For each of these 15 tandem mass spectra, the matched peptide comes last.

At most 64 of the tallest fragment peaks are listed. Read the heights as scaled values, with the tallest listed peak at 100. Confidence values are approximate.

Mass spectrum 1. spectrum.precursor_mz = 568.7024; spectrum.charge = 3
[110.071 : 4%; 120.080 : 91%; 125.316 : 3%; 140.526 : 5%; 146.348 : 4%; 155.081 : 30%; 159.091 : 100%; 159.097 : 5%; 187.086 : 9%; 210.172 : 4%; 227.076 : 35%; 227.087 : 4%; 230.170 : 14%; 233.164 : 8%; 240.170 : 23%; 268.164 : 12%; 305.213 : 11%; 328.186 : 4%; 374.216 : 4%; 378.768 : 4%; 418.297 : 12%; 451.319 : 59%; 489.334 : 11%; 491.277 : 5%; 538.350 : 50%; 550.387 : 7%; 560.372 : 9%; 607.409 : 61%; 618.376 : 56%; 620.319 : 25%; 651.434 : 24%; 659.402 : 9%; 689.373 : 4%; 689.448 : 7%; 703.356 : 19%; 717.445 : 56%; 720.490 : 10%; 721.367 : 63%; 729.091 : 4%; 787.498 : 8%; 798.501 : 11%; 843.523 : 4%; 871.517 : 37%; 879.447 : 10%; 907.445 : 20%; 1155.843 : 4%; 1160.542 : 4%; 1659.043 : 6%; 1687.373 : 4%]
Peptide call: (+304.21)-LAEVPGIIGVK(+304.21)
Conf.: 0.99
Share of listed intensity explained: 35%
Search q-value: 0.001
Matched peaks: int PGI (268.164), cleaved tag (305.213), b(1) (418.297), y(1) (451.319), b(2) (489.334), y(2) (550.387), y(3) (607.409), b(3) (618.376), a(4) (689.448), b(4) (717.445), y(4) (720.490), a(6) (843.523), b(6) (871.517)

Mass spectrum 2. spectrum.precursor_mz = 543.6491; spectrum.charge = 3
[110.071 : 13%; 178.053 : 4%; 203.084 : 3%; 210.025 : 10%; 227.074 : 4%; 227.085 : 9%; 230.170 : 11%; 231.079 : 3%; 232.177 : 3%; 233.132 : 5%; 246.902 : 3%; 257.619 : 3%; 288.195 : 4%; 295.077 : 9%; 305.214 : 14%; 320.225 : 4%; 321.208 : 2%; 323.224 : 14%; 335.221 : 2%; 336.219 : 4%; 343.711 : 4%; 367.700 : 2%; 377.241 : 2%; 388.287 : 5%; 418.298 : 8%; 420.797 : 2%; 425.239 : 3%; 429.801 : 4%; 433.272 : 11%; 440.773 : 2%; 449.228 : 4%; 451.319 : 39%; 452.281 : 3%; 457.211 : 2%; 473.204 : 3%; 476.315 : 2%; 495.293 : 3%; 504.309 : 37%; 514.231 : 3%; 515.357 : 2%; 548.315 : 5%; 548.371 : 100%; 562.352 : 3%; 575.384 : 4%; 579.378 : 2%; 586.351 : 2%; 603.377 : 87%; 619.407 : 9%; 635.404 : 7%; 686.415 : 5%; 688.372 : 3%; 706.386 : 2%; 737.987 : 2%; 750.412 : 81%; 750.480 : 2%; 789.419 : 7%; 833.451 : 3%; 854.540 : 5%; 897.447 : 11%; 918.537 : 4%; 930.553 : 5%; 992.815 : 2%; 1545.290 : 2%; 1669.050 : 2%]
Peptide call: (+304.21)-QAVM(+15.99)M(+15.99)LAPK(+304.21)
Conf.: 0.99
Share of listed intensity explained: 67%
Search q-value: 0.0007
Matched peaks: int M(+15.99)M(+15.99) (295.077), cleaved tag (305.214), b(1) (433.272), y(1) (451.319), a(2) (476.315), b(2) (504.309), y(2) (548.371), a(3) (575.384), b(3)-NH3 (586.351), b(3) (603.377), y(3) (619.407), b(4)-CH4SO (686.415), b(4) (750.412), b(5)-CH4SO (833.451), b(5) (897.447)

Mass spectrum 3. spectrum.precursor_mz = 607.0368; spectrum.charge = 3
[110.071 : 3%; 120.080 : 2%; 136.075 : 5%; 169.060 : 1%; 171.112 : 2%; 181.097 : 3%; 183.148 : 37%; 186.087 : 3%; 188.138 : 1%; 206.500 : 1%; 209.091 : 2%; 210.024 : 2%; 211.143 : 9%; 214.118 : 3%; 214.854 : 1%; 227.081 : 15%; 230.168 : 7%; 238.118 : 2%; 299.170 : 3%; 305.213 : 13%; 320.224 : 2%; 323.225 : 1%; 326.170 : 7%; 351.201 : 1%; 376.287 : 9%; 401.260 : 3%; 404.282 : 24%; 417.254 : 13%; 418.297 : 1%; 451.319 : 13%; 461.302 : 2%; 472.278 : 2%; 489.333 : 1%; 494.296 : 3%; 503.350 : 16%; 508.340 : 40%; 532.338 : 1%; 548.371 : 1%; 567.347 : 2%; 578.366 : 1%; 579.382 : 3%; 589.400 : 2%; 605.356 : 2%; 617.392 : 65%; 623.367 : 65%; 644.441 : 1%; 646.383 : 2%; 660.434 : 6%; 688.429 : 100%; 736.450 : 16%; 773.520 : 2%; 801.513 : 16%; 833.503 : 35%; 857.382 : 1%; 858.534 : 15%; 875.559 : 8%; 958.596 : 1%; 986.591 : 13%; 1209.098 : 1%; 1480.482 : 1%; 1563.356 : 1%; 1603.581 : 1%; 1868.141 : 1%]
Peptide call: (+304.21)-VVNALGQPIDGK(+304.21)
Conf.: 0.99
Share of listed intensity explained: 86%
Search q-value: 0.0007
Matched peaks: int LG (171.112), int PI-CO (183.148), int NA (186.087), int PI (211.143), int VN (214.118), int NAL (299.170), cleaved tag (305.213), int PID (326.170), a(1) (376.287), b(1) (404.282), y(5)(2+) (417.254), y(1) (451.319), y(6)-H2O(2+) (472.278), b(2) (503.350), y(2) (508.340), a(3) (589.400), y(3)-H2O (605.356), b(3) (617.392), y(3) (623.367), a(4) (660.434), b(4) (688.429), y(4) (736.450), a(5) (773.520), b(5) (801.513), y(5) (833.503), b(6) (858.534), a(7) (958.596), b(7) (986.591)

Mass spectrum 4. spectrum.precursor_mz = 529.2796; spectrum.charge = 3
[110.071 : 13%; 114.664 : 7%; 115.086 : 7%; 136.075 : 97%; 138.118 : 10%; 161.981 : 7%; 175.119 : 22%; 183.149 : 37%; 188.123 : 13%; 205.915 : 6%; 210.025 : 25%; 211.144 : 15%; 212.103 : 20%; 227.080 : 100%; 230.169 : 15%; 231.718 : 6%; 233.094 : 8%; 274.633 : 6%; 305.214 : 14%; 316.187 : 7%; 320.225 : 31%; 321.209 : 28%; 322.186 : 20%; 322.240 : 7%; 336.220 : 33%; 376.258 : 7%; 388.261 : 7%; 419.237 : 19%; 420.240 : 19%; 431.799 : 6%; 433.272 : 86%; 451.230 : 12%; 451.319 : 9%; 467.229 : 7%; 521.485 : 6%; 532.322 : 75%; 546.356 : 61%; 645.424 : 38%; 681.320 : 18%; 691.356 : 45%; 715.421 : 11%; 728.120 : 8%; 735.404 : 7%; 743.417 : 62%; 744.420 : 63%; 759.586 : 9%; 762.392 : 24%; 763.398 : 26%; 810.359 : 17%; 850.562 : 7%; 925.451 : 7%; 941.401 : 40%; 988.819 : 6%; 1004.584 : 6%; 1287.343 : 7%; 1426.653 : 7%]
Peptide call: (+304.21)-QLVMETEEFR
Conf.: 0.99
Share of listed intensity explained: 26%
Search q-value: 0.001
Matched peaks: y(1) (175.119), cleaved tag (305.214), y(2) (322.186), b(1) (433.272), y(3) (451.230), b(2) (546.356), b(3) (645.424), y(5) (681.320), y(6) (810.359), y(7) (941.401)

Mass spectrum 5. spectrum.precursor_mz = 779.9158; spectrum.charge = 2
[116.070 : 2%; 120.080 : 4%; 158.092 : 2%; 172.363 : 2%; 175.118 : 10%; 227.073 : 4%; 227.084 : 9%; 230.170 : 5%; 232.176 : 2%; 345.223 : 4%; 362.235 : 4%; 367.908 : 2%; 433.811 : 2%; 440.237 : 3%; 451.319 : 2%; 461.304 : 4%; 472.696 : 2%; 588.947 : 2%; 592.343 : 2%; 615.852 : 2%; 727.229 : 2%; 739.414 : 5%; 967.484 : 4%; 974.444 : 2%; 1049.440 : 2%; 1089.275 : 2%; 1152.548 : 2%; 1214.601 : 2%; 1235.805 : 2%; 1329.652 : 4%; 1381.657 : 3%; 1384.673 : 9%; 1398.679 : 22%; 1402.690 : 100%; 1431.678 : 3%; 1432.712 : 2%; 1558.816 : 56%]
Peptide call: (+304.21)-GVMFTGSTEVAR
Conf.: 0.90
Share of listed intensity explained: 34%
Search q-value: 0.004
Matched peaks: imm F (120.080), y(1)-NH3 (158.092), y(1) (175.118), y(3) (345.223), b(1) (362.235), b(2) (461.304), b(3) (592.343), b(4) (739.414), y(9) (967.484), b(9) (1214.601), p (1558.816)

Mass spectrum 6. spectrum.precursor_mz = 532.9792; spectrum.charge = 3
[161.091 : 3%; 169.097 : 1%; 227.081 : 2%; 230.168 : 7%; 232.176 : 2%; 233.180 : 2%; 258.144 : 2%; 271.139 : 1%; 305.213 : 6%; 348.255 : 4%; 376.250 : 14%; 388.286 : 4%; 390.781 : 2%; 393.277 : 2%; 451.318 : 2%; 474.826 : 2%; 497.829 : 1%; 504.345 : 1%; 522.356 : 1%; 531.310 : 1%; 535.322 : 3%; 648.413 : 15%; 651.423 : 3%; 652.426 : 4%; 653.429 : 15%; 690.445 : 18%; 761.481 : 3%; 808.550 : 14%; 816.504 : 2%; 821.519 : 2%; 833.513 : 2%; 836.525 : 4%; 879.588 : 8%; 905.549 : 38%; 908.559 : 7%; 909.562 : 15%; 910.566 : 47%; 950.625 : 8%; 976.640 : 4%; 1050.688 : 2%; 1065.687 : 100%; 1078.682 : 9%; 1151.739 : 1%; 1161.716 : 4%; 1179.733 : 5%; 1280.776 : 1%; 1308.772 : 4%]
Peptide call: (+304.21)-K(+304.21)AAAQTEQAA
Conf.: 0.90
Share of listed intensity explained: 16%
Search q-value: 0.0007
Matched peaks: y(2) (161.091), y(3)-H2O (271.139), cleaved tag (305.213), b(2) (808.550), b(3) (879.588), b(4) (950.625), a(5) (1050.688), b(5) (1078.682), a(6) (1151.739), b(6)-H2O (1161.716), b(6) (1179.733), a(7) (1280.776), b(7) (1308.772)

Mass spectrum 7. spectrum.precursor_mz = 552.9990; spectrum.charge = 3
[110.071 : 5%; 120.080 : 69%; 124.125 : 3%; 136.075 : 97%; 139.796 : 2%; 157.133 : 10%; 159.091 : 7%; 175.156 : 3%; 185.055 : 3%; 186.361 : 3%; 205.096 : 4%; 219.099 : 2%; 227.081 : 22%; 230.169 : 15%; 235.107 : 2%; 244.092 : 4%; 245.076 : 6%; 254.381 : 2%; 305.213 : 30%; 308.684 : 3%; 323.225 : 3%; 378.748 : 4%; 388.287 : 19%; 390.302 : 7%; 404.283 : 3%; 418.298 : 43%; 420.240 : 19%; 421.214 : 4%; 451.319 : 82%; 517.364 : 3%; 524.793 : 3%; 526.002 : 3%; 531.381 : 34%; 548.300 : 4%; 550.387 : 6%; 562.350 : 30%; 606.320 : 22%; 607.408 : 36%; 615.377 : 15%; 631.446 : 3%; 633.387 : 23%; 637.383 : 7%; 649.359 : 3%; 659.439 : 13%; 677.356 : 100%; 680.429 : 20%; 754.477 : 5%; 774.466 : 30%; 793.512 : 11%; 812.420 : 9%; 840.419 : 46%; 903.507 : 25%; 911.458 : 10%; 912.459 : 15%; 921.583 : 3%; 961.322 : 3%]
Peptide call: (+304.21)-ILQDEFGVK(+304.21)
Conf.: 0.99
Share of listed intensity explained: 40%
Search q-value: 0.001
Matched peaks: imm F (120.080), cleaved tag (305.213), a(1) (390.302), b(1) (418.298), y(1) (451.319), b(2) (531.381), y(2) (550.387), y(3) (607.408), a(3) (631.446), b(3) (659.439), y(4) (754.477), b(4) (774.466), b(5) (903.507)

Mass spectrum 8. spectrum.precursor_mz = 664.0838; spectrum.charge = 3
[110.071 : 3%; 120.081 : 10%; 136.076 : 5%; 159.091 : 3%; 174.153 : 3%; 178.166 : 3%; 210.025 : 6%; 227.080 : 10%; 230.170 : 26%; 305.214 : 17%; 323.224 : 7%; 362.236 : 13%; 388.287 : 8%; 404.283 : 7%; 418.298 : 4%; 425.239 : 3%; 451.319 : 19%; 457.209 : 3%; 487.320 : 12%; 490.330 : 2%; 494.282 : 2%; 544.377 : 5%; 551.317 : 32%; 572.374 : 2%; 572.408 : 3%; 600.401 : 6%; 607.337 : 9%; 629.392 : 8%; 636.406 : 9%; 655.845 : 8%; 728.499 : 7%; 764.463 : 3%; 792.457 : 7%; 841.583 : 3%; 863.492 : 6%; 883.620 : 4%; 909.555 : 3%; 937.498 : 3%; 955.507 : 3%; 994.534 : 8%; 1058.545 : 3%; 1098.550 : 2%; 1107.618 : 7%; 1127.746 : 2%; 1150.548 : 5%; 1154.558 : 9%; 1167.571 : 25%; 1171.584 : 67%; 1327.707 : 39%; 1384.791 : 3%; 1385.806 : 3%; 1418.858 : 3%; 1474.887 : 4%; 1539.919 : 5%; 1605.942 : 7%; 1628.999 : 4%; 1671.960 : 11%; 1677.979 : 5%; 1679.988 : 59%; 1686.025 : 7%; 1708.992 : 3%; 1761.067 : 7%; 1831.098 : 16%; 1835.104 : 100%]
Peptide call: (+304.21)-GPLGYAMIK(+304.21)K(+304.21)
Conf.: 0.90
Share of listed intensity explained: 17%
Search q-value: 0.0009
Matched peaks: imm Y (136.076), cleaved tag (305.214), b(1) (362.236), y(1) (451.319), a(3) (544.377), b(3) (572.374), b(4) (629.392), a(5) (764.463), b(5) (792.457), b(6) (863.492), y(2) (883.620), b(7) (994.534), b(8) (1107.618), y(4) (1127.746), y(7) (1418.858), b(9) (1539.919), y(9) (1628.999)

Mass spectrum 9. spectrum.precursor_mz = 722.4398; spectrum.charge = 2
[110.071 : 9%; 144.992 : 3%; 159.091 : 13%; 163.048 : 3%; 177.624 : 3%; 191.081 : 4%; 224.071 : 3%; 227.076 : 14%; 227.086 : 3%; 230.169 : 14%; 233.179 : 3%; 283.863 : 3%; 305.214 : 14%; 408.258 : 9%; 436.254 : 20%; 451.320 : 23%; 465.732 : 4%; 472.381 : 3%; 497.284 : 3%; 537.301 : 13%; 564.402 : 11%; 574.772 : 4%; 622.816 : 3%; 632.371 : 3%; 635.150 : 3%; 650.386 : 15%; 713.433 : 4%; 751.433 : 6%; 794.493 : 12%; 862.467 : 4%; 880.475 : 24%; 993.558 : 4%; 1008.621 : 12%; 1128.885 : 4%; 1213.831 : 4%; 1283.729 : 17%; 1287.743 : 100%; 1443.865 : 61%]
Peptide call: (+304.21)-MTLTELK(+304.21)
Conf.: 0.98
Share of listed intensity explained: 52%
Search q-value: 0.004
Matched peaks: cleaved tag (305.214), a(1) (408.258), b(1) (436.254), y(1) (451.320), b(2) (537.301), y(2) (564.402), b(3)-H2O (632.371), b(3) (650.386), p-H2O(2+) (713.433), b(4) (751.433), y(4) (794.493), b(5)-H2O (862.467), b(5) (880.475), b(6) (993.558), y(6) (1008.621), p (1443.865)

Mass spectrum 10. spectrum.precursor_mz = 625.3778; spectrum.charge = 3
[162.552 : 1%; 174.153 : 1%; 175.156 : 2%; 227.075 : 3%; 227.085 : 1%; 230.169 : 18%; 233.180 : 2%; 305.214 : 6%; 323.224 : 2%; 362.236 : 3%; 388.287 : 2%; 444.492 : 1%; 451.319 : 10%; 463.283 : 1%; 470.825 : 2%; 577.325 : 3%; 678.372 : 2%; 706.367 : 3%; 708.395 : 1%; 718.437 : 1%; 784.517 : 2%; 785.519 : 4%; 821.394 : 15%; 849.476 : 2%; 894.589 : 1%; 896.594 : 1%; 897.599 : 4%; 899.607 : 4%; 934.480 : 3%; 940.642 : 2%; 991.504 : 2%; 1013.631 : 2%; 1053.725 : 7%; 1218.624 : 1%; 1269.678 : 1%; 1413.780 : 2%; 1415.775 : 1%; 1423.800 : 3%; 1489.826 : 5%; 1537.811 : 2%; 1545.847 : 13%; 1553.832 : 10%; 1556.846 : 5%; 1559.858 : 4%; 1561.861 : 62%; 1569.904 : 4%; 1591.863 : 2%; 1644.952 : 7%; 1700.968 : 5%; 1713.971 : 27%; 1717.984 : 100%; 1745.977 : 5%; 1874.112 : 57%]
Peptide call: (+304.21)-GTNEDLGK(+304.21)K(+304.21)
Conf.: 0.90
Share of listed intensity explained: 28%
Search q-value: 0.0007
Matched peaks: cleaved tag (305.214), b(1) (362.236), y(1) (451.319), b(2) (463.283), y(3)(2+) (470.825), b(3) (577.325), a(4) (678.372), b(4) (706.367), b(5) (821.394), b(6) (934.480), y(3) (940.642), b(7) (991.504), y(4) (1053.725), b(8) (1423.800), p (1874.112)

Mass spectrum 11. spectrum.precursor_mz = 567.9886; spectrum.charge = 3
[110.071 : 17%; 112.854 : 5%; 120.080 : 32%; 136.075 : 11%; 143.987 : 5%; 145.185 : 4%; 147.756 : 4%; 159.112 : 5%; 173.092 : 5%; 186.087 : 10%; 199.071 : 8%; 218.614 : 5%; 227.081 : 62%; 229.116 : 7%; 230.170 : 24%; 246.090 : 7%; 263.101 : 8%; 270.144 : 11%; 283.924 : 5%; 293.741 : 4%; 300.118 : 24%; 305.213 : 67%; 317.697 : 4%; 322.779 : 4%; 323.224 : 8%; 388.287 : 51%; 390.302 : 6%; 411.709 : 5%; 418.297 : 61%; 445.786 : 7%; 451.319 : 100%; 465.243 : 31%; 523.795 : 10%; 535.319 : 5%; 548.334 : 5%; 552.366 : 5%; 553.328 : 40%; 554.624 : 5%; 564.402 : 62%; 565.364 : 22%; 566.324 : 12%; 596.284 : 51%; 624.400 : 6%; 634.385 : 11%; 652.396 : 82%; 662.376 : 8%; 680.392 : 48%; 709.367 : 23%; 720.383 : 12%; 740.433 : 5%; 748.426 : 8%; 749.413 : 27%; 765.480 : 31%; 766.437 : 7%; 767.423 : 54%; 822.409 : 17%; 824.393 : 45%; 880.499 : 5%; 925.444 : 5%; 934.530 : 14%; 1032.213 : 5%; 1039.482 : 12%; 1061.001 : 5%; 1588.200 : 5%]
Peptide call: (+304.21)-C(+57.02)MLDTNVLK(+304.21)
Conf.: 0.99
Share of listed intensity explained: 31%
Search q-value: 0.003
Matched peaks: cleaved tag (305.213), y(1) (451.319), b(1) (465.243), y(2) (564.402), b(2) (596.284), b(3) (709.367), b(4) (824.393), b(5) (925.444), b(6) (1039.482)

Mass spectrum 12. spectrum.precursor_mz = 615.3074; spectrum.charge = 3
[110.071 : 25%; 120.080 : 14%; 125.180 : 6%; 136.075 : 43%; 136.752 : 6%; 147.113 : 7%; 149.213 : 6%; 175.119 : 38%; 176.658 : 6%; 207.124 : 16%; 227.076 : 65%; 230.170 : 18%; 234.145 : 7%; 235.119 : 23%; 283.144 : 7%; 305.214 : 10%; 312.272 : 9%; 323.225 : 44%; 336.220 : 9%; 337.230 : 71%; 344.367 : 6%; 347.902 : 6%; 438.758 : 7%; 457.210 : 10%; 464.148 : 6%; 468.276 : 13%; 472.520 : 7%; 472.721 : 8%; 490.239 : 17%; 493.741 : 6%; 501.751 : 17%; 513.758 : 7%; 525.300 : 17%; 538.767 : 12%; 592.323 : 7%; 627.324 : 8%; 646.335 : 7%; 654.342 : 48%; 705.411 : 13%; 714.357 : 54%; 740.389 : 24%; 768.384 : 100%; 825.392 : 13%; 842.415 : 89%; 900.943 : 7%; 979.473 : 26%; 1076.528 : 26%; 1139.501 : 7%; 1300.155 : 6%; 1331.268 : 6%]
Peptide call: (+304.21)-YGENPHQSAAFYR
Conf.: 0.99
Share of listed intensity explained: 63%
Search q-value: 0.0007
Matched peaks: imm H (110.071), imm F (120.080), imm Y (136.075), y(1) (175.119), int PH-CO (207.124), int PH (235.119), cleaved tag (305.214), b(1) (468.276), y(8)(2+) (490.239), b(6)(2+) (501.751), b(2) (525.300), y(9)(2+) (538.767), y(5) (627.324), b(3) (654.342), y(6) (714.357), a(4) (740.389), b(4) (768.384), y(7)-NH3 (825.392), y(7) (842.415), y(8) (979.473), y(9) (1076.528)

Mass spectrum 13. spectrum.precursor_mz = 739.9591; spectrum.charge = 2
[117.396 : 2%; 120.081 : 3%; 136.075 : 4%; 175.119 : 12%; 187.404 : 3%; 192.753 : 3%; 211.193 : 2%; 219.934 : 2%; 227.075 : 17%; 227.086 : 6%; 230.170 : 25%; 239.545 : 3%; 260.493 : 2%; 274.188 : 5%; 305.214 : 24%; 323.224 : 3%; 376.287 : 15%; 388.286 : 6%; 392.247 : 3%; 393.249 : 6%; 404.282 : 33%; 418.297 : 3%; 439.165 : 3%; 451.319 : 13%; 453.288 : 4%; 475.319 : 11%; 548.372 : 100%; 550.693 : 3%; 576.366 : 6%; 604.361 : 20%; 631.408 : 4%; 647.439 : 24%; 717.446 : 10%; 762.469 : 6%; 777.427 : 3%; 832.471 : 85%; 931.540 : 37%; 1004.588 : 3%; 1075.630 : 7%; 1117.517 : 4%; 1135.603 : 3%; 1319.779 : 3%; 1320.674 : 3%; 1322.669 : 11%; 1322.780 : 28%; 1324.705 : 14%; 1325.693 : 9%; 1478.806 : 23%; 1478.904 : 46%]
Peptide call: (+304.21)-VAELDVPK(+304.21)
Conf.: 0.99
Share of listed intensity explained: 66%
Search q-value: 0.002
Matched peaks: cleaved tag (305.214), a(1) (376.287), b(1) (404.282), y(1) (451.319), b(2) (475.319), y(2) (548.372), a(3) (576.366), b(3) (604.361), y(3) (647.439), b(4) (717.446), y(4) (762.469), b(5) (832.471), b(6) (931.540), y(6) (1004.588), y(7) (1075.630), p (1478.904)

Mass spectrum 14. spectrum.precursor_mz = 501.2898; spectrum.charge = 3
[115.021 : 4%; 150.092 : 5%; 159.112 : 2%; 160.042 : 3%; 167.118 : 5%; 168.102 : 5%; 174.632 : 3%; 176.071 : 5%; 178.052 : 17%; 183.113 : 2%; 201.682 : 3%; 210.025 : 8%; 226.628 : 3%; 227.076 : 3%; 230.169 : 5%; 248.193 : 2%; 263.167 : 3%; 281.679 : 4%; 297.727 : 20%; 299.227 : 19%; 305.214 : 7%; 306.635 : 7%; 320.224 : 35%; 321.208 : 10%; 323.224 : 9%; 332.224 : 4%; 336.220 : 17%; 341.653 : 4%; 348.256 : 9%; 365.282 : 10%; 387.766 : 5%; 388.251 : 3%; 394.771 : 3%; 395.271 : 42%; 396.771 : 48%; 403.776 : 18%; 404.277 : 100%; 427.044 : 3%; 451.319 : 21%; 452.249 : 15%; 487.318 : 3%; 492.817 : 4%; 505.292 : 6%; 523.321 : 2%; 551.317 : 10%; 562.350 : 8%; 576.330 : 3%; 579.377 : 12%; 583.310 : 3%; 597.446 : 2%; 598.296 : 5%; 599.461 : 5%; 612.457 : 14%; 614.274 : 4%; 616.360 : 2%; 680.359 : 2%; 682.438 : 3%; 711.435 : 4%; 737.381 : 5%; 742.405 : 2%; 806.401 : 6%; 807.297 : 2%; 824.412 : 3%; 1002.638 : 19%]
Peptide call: (+304.21)-M(+15.99)VEGSVQK(+304.21)
Conf.: 0.90
Share of listed intensity explained: 16%
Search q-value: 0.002
Matched peaks: y(2)-NH3(2+) (281.679), cleaved tag (305.214), y(1) (451.319), b(1) (452.249), b(2)-CH4SO (487.318), a(2) (523.321), b(2) (551.317), y(2)-NH3 (562.350), y(2) (579.377), b(3)-CH4SO (616.360), b(3) (680.359), b(4) (737.381), b(5)-H2O (806.401), b(5) (824.412)

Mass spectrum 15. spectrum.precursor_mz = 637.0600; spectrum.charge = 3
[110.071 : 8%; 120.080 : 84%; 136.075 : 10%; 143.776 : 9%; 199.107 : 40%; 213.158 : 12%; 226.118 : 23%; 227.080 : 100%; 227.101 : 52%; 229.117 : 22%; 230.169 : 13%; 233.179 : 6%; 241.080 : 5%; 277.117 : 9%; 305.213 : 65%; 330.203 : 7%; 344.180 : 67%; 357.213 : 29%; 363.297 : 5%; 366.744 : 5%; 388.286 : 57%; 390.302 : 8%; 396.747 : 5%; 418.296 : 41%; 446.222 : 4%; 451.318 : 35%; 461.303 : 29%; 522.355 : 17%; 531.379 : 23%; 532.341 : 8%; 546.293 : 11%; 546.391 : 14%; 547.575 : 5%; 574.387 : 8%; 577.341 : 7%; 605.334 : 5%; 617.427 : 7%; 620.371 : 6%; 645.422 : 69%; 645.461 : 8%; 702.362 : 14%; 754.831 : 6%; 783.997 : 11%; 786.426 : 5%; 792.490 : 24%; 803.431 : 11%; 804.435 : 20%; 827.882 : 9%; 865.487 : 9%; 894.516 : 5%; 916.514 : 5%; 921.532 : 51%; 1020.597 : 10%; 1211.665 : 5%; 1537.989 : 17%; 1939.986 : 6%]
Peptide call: (+304.21)-ILNFEVLK(+304.21)PEV
Conf.: 0.99
Share of listed intensity explained: 42%
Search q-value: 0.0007
Matched peaks: imm F (120.080), y(2)-H2O (229.117), cleaved tag (305.213), y(3) (344.180), a(1) (390.302), b(1) (418.296), b(2) (531.379), a(3) (617.427), b(3) (645.422), int VLK(+304.21) (645.461), b(4) (792.490), b(5) (921.532), b(6) (1020.597)

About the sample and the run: Digestion protease: trypsin. Analysis was carried out on Orbitrap Exploris 480. Processing: isotope clusters collapsed and converted to charge 1; other peaks left as measured.